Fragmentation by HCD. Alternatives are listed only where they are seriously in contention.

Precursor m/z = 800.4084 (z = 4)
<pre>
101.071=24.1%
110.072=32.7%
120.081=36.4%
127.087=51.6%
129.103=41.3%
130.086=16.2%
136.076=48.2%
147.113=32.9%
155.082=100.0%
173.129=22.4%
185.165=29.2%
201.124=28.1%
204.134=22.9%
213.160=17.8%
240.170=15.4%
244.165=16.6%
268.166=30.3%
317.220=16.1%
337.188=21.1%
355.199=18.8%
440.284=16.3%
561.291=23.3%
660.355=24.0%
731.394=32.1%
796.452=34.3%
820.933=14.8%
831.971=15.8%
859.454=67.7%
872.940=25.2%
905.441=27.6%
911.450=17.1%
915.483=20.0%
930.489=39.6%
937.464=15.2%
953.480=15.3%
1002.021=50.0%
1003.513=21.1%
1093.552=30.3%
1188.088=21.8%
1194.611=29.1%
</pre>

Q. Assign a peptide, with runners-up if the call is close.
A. GPLSLQEVDEQPQHPLHVTYAGAAVDELGK
Confidence in the match: 0.99
Also possible: none close

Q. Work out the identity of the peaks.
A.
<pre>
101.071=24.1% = Q immonium
110.072=32.7% = H immonium
120.081=36.4% = unknown
127.087=51.6% = a2
129.103=41.3% = y1-H2O
130.086=16.2% = y1-NH3
136.076=48.2% = Y immonium
147.113=32.9% = y1
155.082=100.0% = b2
173.129=22.4% = LS-CO internal
185.165=29.2% = unknown
201.124=28.1% = LS internal
204.134=22.9% = y2
213.160=17.8% = unknown
240.170=15.4% = a3
244.165=16.6% = unknown
268.166=30.3% = b3
317.220=16.1% = y3
337.188=21.1% = b4-H2O
355.199=18.8% = b4
440.284=16.3% = unknown
561.291=23.3% = y5
660.355=24.0% = y6
731.394=32.1% = y7
796.452=34.3% = unknown
820.933=14.8% = y16(2+)
831.971=15.8% = unknown
859.454=67.7% = y9
872.940=25.2% = unknown
905.441=27.6% = unknown
911.450=17.1% = unknown
915.483=20.0% = unknown
930.489=39.6% = y10
937.464=15.2% = unknown
953.480=15.3% = b17(2+)
1002.021=50.0% = y19(2+)
1003.513=21.1% = unknown
1093.552=30.3% = y11
1188.088=21.8% = y22(2+)
1194.611=29.1% = y12
</pre>

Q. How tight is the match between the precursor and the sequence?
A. The calculated m/z is 800.4071, so the error is +1.6 ppm.

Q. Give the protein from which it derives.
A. Phosphatidylethanolamine-binding protein 1 (PEBP1, P30086), residues 10 to 39.